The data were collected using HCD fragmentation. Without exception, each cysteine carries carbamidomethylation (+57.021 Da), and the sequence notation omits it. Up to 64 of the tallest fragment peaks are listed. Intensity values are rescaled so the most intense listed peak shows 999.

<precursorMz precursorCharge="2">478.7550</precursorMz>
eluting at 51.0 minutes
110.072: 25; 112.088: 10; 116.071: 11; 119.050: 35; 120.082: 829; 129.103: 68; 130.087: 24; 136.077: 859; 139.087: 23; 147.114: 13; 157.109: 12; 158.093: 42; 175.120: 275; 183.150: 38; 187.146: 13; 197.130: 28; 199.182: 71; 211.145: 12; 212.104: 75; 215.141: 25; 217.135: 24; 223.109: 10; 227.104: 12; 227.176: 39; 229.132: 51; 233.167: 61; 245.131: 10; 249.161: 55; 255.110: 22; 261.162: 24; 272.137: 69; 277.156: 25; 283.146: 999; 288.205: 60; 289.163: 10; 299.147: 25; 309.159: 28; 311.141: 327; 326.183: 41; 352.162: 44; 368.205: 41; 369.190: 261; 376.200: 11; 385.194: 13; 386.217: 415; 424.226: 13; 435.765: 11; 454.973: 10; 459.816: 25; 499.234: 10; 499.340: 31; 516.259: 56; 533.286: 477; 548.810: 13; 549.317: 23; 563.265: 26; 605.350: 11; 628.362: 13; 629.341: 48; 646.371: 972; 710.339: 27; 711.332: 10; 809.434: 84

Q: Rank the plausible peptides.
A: FYLFPNR, probability 99%

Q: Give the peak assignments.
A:
112.088: imm(R-17)
120.082: imm(F)
136.077: imm(Y)
157.109: y1-18
158.093: y1-17
175.120: y1
212.104: internal-PN
217.135: internal-FP-28
233.167: internal-LF-28
245.131: internal-FP
249.161: internal-YL-28
261.162: internal-LF
272.137: y2-17
277.156: internal-YL
283.146: a2
289.163: y2
311.141: b2
368.205: y3-18
369.190: y3-17
386.217: y3
424.226: b3
516.259: y4-17
533.286: y4
629.341: y5-17
646.371: y5
809.434: y6